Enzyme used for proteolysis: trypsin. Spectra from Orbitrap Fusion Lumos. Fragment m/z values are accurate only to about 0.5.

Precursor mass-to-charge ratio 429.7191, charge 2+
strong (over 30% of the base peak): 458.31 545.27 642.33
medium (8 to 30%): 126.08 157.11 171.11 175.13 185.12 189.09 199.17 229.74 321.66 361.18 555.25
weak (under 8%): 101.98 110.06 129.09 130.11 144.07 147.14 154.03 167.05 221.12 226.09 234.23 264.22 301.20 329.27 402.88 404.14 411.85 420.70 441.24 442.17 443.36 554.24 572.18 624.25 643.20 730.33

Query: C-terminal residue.
Arginine (R).

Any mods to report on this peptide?
No, nothing to report.

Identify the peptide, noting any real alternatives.
* ESPSPSVR, 0.99

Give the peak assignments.
- y(4), 458.31
- y(5), 545.27
- y(6), 642.33
- y(1)-H2O, 157.11
- y(6)++, 321.66
- y(4)++, 229.74
- y(1), 175.13
- a(2), 189.09
- y(3), 361.18
- b(2)-H2O, 199.17
- y(4)-NH3, 441.24
- y(6)-H2O, 624.25
- precursor-H2O++, 420.70
- a(1), 101.98
- y(6) M+1, 643.20

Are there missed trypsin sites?
There are none.

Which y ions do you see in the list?
y1, y3, y4, y5 and y6.